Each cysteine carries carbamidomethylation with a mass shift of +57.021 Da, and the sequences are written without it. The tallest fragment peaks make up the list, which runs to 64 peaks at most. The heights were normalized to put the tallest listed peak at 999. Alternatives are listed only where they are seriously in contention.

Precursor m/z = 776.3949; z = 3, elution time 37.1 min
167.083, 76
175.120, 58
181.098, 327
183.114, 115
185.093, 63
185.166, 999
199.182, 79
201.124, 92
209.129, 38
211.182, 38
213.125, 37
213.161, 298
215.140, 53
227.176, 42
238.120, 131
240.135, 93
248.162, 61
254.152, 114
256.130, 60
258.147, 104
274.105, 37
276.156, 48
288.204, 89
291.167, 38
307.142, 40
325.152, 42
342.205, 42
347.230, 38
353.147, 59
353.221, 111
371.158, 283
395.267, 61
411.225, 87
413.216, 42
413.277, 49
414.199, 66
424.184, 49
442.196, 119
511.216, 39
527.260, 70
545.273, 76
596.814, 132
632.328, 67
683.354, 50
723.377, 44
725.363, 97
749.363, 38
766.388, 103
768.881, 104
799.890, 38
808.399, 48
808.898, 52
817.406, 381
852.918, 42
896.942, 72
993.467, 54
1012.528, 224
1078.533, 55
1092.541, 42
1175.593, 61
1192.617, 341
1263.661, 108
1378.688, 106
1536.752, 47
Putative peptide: ITDEFIEKSVSEALASFNGNR
Posterior probability: 0.90
Modifications: none
Molecular formula: C101H159N27O36
Calculated mass: 2326.1441 Da
Intensity explained: 6%
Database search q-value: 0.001
From protein: LIX1-like protein (LIX1L, Q8IVB5)
Position in protein: 182-202
Species: Homo sapiens
Observed mass: 2326.163 Da
Order taken from the database: I1-T2, D3-S11, L14-N20
Fragment annotation: 175.120 y1, 215.140 b2, 725.363 b13++, 1078.533 y10, 1378.688 b12

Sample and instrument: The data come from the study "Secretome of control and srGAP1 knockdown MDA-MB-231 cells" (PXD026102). The sample was sourced from Homo sapiens. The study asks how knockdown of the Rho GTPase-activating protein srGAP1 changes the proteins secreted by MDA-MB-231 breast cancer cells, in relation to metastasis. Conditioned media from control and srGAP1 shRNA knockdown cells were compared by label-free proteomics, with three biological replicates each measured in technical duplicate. Sample details: strain: MDA-MB-231; material: conditioned medium (secretome); health: breast cancer; time: 48 h conditioning. The peptides result from digestion with trypsin. The peptides were measured on Q Exactive HF.